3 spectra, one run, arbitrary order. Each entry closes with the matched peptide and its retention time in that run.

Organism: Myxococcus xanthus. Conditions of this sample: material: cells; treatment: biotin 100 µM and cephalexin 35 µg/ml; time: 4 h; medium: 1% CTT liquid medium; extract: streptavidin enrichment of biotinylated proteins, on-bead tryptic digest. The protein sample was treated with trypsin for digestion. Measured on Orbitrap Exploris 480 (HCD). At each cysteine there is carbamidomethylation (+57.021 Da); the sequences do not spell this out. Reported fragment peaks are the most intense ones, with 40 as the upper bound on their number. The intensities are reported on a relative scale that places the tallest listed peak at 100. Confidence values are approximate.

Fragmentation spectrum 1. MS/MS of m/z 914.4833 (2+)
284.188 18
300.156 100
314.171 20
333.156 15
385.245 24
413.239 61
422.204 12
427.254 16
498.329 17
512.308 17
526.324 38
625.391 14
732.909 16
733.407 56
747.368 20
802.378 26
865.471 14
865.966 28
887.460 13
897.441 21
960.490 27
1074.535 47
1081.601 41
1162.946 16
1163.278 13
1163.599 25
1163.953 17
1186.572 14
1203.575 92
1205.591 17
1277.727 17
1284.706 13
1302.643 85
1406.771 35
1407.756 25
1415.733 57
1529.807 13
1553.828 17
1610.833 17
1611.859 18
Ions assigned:
| m/z | ion |
|---|---|
| 422.20 | y4 |
| 747.37 | y7 |
| 960.49 | y9 |
| 1074.54 | y10 |
| 1203.58 | y11 |
| 1302.64 | y12 |
| 1415.73 | y13 |
| 300.16 | b3 |
| 413.24 | b4 |
| 526.32 | b5 |
| 625.39 | b6 |
| 1081.60 | b10 |
| 1277.73 | b12 |
| 1406.77 | b13 |
| 1553.83 | b14 |
| 385.25 | a4 |
| 498.33 | a5 |
| 314.17 | int(AEI) |
| 333.16 | int(FGQ) |
| 427.25 | int(AEIL) |
Peptide: VAEILVENGRPVEFGQA
Assignment confidence: confident
Retention time: 25.6 min

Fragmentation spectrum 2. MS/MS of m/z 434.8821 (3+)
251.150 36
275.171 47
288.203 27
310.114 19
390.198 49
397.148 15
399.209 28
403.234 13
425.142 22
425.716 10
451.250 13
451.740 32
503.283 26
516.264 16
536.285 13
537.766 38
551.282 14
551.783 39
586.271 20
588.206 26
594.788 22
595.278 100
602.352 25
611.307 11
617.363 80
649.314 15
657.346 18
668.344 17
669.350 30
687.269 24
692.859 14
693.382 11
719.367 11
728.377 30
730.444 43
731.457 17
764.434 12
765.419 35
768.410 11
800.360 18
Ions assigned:
| m/z | ion |
|---|---|
| 275.17 | y3 |
| 390.20 | y4 |
| 503.28 | y5 |
| 602.35 | y6 |
| 765.42 | y7 |
| 451.74 | y8(2+) |
| 537.77 | y10(2+) |
| 595.28 | y11(2+) |
| 800.36 | b7 |
| 586.27 | y11-H2O(2+) |
| 310.11 | int(GDH) |
| 425.14 | int(DGDH) |
Peptide: LDGDHYVLN(deam)GAK
Assignment confidence: confident
Retention time: 14.4 min

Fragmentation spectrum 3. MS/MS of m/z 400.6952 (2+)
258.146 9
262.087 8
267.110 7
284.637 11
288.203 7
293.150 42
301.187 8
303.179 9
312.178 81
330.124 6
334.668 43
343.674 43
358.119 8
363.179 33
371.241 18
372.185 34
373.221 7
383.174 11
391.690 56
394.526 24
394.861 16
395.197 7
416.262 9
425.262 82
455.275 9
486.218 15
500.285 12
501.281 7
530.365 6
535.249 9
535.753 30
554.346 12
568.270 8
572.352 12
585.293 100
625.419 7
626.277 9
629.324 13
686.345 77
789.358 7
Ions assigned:
| m/z | ion |
|---|---|
| 312.18 | y2 |
| 425.26 | y3 |
| 585.29 | y4 |
| 293.15 | y4(2+) |
| 686.35 | y5 |
| 343.67 | y5(2+) |
| 372.19 | y6(2+) |
| 626.28 | b6 |
| 568.27 | y4-NH3 |
| 284.64 | y4-NH3(2+) |
| 334.67 | y5-H2O(2+) |
| 363.18 | y6-H2O(2+) |
| 358.12 | b4-H2O |
| 391.69 | parent-H2O(2+) |
| 262.09 | int(TC) |
Peptide: GGTCLHR
Assignment confidence: confident
Retention time: 10.0 min